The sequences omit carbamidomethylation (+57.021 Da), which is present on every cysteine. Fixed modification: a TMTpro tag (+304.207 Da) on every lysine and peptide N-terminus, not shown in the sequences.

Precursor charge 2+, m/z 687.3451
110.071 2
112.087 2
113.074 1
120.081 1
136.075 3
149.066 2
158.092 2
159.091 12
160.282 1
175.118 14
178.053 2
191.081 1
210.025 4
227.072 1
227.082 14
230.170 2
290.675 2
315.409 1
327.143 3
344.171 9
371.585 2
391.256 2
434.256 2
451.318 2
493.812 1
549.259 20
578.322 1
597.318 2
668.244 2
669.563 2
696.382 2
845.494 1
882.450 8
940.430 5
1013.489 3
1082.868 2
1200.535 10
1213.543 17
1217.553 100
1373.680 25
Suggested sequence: EYVEGMWR
Match probability: 99%
Formula: C56[13C]7H93N13[15N]2O17S | Calculated monoisotopic mass: 1372.6770 Da | Error: -1.0 ppm | Backbone bonds with an ion: 7 of 7 | Measured neutral mass: 1372.676 Da
Explained peaks: Imm-R-NH3 (112.087), Imm-Y (136.075), y_1-NH3+ (158.092), Imm-W (159.091), y_1+ (175.118), y_2-NH3+ (344.171), b_1+ (434.256), y_4+ (549.259), b_2+ (597.318), b_3+ (696.382), b_5+ (882.450), y_7+ (940.430), b_6+ (1013.489), precursor+ (1373.680)

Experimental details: Protease used: trypsin. Data acquired on Orbitrap Exploris 480. Where isotope peaks gave a fragment's charge, it was converted to its singly charged m/z.